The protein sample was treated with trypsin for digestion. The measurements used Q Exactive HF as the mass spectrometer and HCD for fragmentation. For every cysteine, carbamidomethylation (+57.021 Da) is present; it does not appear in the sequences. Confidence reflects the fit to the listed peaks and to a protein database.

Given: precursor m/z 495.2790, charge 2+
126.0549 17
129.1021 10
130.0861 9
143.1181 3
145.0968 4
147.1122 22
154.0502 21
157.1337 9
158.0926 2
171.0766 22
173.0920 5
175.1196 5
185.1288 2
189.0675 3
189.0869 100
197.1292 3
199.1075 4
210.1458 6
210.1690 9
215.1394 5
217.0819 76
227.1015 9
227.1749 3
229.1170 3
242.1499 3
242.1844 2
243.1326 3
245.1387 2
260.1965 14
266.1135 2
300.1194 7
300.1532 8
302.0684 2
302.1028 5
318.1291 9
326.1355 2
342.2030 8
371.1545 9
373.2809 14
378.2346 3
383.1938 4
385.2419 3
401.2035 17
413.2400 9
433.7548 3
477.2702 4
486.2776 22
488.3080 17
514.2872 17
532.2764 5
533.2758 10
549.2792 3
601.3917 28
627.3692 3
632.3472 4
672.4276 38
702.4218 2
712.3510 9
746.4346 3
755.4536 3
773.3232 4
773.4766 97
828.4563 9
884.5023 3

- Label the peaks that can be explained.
  147.11 y1, 260.20 y2, 373.28 y3, 488.31 y4, 601.39 y5, 672.43 y6, 773.48 y7, 217.08 b2, 318.13 b3, 129.10 y1-H2O, 130.09 y1-NH3, 242.18 y2-H2O, 378.23 y7-H2O++, 884.50 y8-H2O, 300.12 b3-H2O, 371.15 b4-H2O, 712.35 b7-H2O, 189.09 a2, 486.28 p-H2O++, 145.10 int TA-CO, 157.13 int AL-CO, 173.09 int TA, 185.13 int AL, 227.17 int LI, 229.12 int LD, 300.15 int ALD, 342.20 int LDL, 401.20 int TALD, 413.24 int ALDL

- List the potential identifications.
  SETALDLIK 99%